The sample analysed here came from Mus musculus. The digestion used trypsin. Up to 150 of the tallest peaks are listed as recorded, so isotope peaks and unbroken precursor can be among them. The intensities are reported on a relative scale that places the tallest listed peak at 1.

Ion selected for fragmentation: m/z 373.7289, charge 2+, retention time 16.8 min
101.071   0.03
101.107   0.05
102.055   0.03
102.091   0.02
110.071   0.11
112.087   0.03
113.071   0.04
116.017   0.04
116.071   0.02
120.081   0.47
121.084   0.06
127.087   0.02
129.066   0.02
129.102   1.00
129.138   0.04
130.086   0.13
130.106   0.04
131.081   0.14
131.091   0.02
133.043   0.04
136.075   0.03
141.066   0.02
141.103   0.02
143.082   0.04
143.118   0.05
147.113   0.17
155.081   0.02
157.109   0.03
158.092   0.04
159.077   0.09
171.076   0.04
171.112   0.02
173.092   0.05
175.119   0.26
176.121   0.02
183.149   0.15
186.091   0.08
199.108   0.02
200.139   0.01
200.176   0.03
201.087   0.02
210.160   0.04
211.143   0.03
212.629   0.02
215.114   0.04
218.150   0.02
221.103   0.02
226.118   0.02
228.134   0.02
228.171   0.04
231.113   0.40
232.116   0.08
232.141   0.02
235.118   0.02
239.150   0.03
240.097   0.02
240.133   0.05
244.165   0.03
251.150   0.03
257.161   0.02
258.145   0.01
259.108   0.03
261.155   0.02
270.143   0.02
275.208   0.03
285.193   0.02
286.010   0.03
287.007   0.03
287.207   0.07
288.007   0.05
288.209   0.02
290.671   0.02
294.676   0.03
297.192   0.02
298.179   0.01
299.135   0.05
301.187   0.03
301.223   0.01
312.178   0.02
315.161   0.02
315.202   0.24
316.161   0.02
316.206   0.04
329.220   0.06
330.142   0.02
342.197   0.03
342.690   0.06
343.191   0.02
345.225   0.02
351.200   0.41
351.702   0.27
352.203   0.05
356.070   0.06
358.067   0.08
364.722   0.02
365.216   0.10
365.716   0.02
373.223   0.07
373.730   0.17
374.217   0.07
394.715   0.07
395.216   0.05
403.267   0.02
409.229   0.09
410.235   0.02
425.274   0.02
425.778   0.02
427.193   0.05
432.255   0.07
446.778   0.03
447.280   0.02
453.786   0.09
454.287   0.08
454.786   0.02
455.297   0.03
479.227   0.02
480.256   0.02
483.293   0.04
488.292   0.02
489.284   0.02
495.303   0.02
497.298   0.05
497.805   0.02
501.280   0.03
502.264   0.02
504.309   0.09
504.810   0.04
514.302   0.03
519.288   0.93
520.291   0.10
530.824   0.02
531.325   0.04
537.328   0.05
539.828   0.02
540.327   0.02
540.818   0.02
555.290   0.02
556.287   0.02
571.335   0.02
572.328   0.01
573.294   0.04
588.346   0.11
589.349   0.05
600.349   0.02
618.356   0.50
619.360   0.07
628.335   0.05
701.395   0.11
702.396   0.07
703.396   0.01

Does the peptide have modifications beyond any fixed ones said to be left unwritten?
Negative.

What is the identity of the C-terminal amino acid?
R, arginine.

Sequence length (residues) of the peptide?
The peptide is 7 residues long.

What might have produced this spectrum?
KVSSIGR
Confidence: very strong

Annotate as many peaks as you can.
175.119 y1+ +R; 232.141 y2+ +G; 345.225 y3+ +I; 432.255 y4+ +S; 519.288 y5+ +S; 618.356 y6+ +V; 228.171 b2+ +KV; 315.202 b3+ +S; 157.109 y1-H2O+; 158.092 y1-NH3+; 215.114 y2-NH3+; 501.280 y5-H2O+; 502.264 y5-NH3+; 600.349 y6-H2O+; 210.160 b2-H2O+; 211.143 b2-NH3+; 297.192 b3-H2O+; 298.179 b3-NH3+; 101.107 a1+; 200.176 a2+; 287.207 a3+; 364.722 precursor-H2O++; 365.216 precursor-NH3++; 373.730 precursor++; 240.133 int SIG-H2O; 258.145 int SIG; 112.087 immonium R-NH3; 176.121 y1+ isotope; 288.209 a3+ isotope; 316.206 b3+ isotope; 365.716 precursor-NH3++ isotope; 520.291 y5+ isotope; 619.360 y6+ isotope

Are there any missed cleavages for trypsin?
The missed-cleavage count is 1, with no cut after K1.

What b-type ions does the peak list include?
b2 and b3.